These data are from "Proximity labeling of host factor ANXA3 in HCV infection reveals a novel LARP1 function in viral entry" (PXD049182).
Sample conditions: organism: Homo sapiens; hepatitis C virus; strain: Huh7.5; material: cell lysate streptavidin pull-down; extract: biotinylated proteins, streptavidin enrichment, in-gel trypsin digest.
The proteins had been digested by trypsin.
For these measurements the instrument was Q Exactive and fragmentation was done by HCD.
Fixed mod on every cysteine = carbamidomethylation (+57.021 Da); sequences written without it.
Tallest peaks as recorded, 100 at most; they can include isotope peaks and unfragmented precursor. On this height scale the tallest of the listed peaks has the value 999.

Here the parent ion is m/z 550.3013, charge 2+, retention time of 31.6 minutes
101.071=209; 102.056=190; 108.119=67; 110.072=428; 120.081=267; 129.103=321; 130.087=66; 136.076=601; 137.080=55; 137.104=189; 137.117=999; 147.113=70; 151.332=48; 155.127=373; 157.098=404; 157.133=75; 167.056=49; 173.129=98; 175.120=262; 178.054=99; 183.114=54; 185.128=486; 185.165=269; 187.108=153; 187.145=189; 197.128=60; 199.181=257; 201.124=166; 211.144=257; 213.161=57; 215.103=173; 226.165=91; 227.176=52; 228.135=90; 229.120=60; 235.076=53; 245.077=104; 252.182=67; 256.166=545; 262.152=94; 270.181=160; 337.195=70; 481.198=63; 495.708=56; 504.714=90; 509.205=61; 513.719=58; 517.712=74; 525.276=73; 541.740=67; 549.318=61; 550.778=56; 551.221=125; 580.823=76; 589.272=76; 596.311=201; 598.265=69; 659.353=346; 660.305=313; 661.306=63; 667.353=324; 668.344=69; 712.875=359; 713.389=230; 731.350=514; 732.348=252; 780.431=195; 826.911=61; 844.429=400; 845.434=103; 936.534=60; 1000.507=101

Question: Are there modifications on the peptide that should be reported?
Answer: The answer is yes: oxidation on M8 and a heavy SILAC label on K11.

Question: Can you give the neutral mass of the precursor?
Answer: 1098.588 Da, from (m/z − 1.00728) × 2.

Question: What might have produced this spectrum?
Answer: VGVLAASM(+15.99)EAK(+8.01)
Estimated confidence: very high

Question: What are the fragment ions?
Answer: 102.056 -> imm(E); 129.103 -> a2; 137.117 -> y1-H2O; 155.127 -> y1; 157.098 -> b2; 226.165 -> y2; 256.166 -> b3; 270.181 -> GVL internal; 337.195 -> y3-H2O; 525.276 -> y5-CH4SO; 589.272 -> y5; 596.311 -> y6-CH4SO; 660.305 -> y6; 661.306 -> y6 M+1; 667.353 -> y7-CH4SO; 731.350 -> y7; 732.348 -> y7 M+1; 780.431 -> y8-CH4SO; 844.429 -> y8; 845.434 -> y8 M+1; 1000.507 -> y10

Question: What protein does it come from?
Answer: LIM domain and actin-binding protein 1 (LIMA1, Q9UHB6, Homo sapiens), residues 501 to 511.

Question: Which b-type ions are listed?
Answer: b2 and b3.

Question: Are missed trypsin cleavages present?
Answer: No missed sites.

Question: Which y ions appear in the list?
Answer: y1, y2, y5, y6, y7, y8 and y10.